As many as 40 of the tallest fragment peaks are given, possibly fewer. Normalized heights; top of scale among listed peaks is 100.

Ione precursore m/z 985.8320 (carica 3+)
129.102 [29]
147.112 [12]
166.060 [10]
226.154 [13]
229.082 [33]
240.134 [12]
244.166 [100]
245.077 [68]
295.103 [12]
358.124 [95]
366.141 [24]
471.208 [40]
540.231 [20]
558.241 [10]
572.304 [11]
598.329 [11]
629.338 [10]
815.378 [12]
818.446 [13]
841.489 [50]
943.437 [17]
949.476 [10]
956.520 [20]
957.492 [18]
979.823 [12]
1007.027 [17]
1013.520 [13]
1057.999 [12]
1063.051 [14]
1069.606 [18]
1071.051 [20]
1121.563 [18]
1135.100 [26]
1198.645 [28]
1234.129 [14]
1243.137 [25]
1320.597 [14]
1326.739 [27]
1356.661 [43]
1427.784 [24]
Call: (+42.01)-ADELSEKQVYDAHTKEIDLVNRDPK
Match confidence: very high, 99%
Not ruled out: nothing close
Modifications: acetylation on the N-terminus
Chemical formula: C127H203N35O46
Calculated monoisotopic mass: 2954.4621 Da
Explained intensity: 86%
Species: Homo sapiens
Stretches of unproven order: A1-D2, Y10-D11, A12-H13, L19-V20, N21-D23
Fragment assignments:
129.102	y1-H2O
147.112	y1
226.154	y2-H2O
229.082	b2
244.166	y2
245.077	internal DE
358.124	b3
471.208	b4
540.231	b5-H2O
558.241	b5
629.338	y5
815.378	b7
818.446	y14²⁺
841.489	y7
943.437	b8
956.520	y8
957.492	y16²⁺
979.823	parent-H2O³⁺
1007.027	y17²⁺
1057.999	b18²⁺
1069.606	y9
1071.051	y18²⁺
1135.100	y19²⁺
1198.645	y10
1234.129	y21-H2O²⁺
1243.137	y21²⁺
1320.597	b11
1326.739	y11
1356.661	b23²⁺
1427.784	y12

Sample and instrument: The origin of the sample is Homo sapiens. Sample details: clinical group: histologically normal; time: fetal; material: ovary; extract: basic reversed-phase peptide fractionation; method: basic reversed-phase fractionation, LTQ Orbitrap Elite; fraction: 14. Fragmented using HCD.